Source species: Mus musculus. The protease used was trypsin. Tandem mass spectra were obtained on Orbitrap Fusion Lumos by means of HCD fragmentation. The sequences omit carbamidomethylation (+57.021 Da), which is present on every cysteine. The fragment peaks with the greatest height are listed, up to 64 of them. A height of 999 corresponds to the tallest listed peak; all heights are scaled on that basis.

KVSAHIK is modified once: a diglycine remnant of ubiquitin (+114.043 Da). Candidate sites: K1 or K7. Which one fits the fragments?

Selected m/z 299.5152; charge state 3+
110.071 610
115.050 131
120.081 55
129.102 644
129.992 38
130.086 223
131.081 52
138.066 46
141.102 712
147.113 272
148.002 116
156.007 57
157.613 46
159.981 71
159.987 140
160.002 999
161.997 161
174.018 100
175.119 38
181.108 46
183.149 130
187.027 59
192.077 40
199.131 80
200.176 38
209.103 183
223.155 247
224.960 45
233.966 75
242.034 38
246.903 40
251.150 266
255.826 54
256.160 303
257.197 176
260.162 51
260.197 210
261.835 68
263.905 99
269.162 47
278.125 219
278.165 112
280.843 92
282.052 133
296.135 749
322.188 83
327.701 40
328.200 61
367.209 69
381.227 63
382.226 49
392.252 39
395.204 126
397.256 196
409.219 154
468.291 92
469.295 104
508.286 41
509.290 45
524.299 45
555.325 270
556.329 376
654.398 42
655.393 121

Compatible with y1 at 147.113, y2 at 260.197 and y5 at 555.325: K1. Not compatible: K7. K1 bears the modification, and the peptide is K(+114.04)VSAHIK.

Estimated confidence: very high, 99%
Fragment ions: 147.113 = y1, 260.197 = y2, 397.256 = y3, 199.131 = y3^2, 468.291 = y4, 555.325 = y5, 278.165 = y5^2, 654.398 = y6, 327.701 = y6^2, 129.102 = y1-H2O, 130.086 = y1-NH3, 269.162 = y5-H2O^2, 278.125 = internal-SAH-H2O, 296.135 = internal-SAH, 322.188 = internal-AHI, 395.204 = internal-VSAH, 409.219 = internal-SAHI, 110.071 = immonium H